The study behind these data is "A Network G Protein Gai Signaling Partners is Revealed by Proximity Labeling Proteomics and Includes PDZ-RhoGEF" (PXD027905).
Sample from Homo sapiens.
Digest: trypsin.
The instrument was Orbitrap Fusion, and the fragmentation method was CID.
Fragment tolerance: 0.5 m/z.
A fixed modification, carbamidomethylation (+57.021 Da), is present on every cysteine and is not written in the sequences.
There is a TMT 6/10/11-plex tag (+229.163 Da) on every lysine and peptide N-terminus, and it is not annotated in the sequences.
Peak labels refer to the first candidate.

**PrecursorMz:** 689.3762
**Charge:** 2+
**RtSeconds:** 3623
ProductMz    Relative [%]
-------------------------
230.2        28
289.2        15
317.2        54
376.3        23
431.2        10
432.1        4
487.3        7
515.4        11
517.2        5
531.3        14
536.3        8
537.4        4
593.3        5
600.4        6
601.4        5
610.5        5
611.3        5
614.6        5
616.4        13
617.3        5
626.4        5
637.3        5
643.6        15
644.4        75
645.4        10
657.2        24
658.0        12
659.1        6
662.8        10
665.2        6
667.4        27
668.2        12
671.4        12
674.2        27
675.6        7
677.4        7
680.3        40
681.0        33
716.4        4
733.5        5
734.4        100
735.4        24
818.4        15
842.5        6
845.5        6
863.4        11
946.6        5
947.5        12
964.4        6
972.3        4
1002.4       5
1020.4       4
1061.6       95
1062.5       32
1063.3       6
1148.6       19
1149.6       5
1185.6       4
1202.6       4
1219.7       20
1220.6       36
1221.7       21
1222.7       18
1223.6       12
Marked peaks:
y(1) +K: 376.3
y(2) +C: 536.3
y(3) +T: 637.3
y(4) +P: 734.4
y(5) +E: 863.4
y(6) +T: 964.4
y(7) +P: 1061.6
y(7)^2: 531.3
b(1) +S: 317.2
b(3) +PT: 515.4
b(4) +E: 644.4
b(6) +PT: 842.5
b(7) +C: 1002.4
y(4)-H2O: 716.4
y(5)-H2O: 845.5
y(6)-H2O: 946.6
y(6)-NH3: 947.5
b(4)-H2O: 626.4
a(1): 289.2
a(3): 487.3
a(4): 616.4
parent-H2O^2: 680.3
b(4) isotope: 645.4
y(4) isotope: 735.4
y(7) isotope: 1062.5
Leading candidate: SPTEPTCK (confidence 99%)
Theoretical neutral mass: 1376.7375 Da | Precursor mass error: +0.2 ppm | Share of listed intensity explained: 56% | Bonds covered: 7 of 7 | Source protein: Bridge-like lipid transfer protein family member 1 (BLTP1, Q2LD37) | Residues whose order the peaks leave open: none